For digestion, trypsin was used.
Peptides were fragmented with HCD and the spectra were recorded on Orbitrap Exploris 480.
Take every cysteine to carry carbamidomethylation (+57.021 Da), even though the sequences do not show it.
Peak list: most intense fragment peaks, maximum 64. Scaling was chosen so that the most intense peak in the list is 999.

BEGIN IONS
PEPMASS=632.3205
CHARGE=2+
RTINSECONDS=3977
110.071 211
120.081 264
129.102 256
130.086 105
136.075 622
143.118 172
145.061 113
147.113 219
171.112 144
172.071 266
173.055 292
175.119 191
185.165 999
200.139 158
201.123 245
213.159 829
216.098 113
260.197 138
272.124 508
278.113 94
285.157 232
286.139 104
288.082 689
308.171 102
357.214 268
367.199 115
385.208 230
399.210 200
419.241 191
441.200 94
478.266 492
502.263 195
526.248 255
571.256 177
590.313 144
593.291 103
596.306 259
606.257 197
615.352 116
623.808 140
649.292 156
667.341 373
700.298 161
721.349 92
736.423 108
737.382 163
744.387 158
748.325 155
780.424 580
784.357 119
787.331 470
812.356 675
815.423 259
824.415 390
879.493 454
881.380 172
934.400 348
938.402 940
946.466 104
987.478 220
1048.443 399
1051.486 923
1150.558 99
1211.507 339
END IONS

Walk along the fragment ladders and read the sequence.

Charge 2+ and m/z 632.3205 put the neutral mass of the precursor at 1262.626 Da.

We read the y series from the C-terminus, starting from water plus a proton (19.018):
y1 147.113: +128.095 = K
y ion 478.266: +331.153 = an unassigned stretch
y ion 593.291: +115.025 = D
y ion 721.349: +128.058 = Q
y ion 881.380: +160.031 = C(+57.02)
y ion 938.402: +57.022 = G
y ion 1051.486: +113.084 = L/I
y ion 1150.558: +99.072 = V
What remains between the final y ion and the whole peptide (MH+)? 113.08 = L/I

These steps get as far as LVLGCQD[331.153 Da]K, leaving the gaps open. I and L are not distinguished.

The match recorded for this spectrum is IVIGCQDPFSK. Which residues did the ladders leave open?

331.153: PFS, 331.153 by calculation
Its calculated mass is 1262.633 Da, and the precursor gives 1262.626.

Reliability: 0.99
Fragment assignments:
120.081  imm(F)
129.102  y1-H2O
130.086  y1-NH3
147.113  y1
185.165  a2
213.159  b2
478.266  y4
526.248  y9++
593.291  y5
623.808  prec-NH3++
721.349  y6
881.380  y7
938.402  y8
1051.486  y9
1150.558  y10
Likely interfering peptide: DGDIGNIYNFSEGDHSR (3+, m/z 632.61): b2 173.055, y1 175.119, b3 288.082, y3 399.210, y5 571.256, y6 700.298, y7 787.331, y8 934.400, y9 1048.443, y10 1211.507